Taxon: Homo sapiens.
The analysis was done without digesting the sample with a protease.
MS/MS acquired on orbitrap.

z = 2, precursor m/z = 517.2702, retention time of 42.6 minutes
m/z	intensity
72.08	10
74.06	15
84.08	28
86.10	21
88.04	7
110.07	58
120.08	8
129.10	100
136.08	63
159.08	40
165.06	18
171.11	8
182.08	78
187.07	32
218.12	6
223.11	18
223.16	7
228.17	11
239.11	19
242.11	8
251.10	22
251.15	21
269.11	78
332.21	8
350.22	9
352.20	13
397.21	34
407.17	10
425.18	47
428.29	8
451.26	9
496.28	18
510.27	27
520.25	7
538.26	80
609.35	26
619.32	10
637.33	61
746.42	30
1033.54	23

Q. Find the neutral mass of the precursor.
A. The m/z less the proton mass (1.00728), all multiplied by 2, is 1032.526 Da.

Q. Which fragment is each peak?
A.
  182.08 y(1)
  269.11 y(2)
  397.21 y(3)
  496.28 y(4)
  746.42 y(6)
  187.07 b(2)
  425.18 b(4)
  538.26 b(5)
  637.33 b(6)
  251.10 y(2)-H2O
  407.17 b(4)-H2O
  520.25 b(5)-H2O
  619.32 b(6)-H2O
  88.04 a(1)
  159.08 a(2)
  510.27 a(5)
  1033.54 precursor
  223.16 int HL-CO
  228.17 int VK
  239.11 int TH
  251.15 int HL
  350.22 int HLV
  352.20 int THL
  428.29 int LVKS
  451.26 int THLV
  72.08 V immonium
  74.06 T immonium
  84.08 K-NH3 immonium
  86.10 L/I immonium
  110.07 H immonium
  136.08 Y immonium

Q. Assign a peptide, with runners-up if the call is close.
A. DATHLVKSY - 99%